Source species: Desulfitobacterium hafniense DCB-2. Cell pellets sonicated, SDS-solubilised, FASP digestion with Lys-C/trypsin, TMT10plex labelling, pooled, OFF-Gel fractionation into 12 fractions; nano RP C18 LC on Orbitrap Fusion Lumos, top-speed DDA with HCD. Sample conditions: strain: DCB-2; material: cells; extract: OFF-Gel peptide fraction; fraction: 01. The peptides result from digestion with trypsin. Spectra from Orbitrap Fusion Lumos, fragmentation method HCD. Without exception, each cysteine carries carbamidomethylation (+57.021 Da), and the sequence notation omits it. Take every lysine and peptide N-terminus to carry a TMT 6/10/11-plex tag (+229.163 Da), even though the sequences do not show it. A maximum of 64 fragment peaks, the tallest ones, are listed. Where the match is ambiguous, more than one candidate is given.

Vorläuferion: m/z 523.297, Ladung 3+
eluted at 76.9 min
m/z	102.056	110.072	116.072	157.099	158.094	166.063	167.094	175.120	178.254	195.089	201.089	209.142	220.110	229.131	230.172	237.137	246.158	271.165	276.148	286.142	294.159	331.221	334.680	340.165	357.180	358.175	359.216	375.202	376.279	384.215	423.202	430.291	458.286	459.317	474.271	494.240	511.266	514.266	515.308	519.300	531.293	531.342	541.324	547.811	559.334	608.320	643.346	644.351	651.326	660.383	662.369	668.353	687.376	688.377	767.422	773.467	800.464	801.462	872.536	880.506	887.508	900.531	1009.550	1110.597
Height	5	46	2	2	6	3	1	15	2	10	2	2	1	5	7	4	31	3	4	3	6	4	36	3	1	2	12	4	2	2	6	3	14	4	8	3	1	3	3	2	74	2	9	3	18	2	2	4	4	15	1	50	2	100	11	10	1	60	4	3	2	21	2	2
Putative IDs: {"EVTELVHGVEAR": 0.99}
Modifications: only the fixed ones
Elemental formula: C65[13C]4H115N18[15N]O22
Theoretical neutral mass: 1566.8569 Da
Share of listed intensity explained: 93%
Bonds covered: 11 of 11
Protein match: Tyrosine--tRNA ligase (tyrS, B8G0N6)
Neutral mass: 1566.869 Da
Order not shown by the fragments: none
Assignments:
imm E: 102.056
imm H: 110.072
internal GV: 157.099
y1-NH3: 158.094
internal HG-CO: 167.094
y1: 175.120
internal HG: 195.089
internal EA: 201.089
internal VH-CO: 209.142
y2-NH3: 229.131
tag ion: 230.172
internal VH: 237.137
y2: 246.158
internal GVE: 286.142
internal VHG: 294.159
a1: 331.221
y6^2+: 334.680
internal GVEA: 357.180
y3-NH3: 358.175
b1: 359.216
y3: 375.202
y7^2+: 384.215
internal HGVE: 423.202
a2: 430.291
b2: 458.286
y4: 474.271
y5-NH3: 514.266
b7^2+: 519.300
y5: 531.293
a3: 531.342
b3-H2O: 541.324
b8^2+: 547.811
b3: 559.334
y6-NH3: 651.326
a4: 660.383
y6: 668.353
b4: 688.377
y7: 767.422
a5: 773.467
b5: 801.462
a6: 872.536
y8: 880.506
b6: 900.531
y9: 1009.550
y10: 1110.597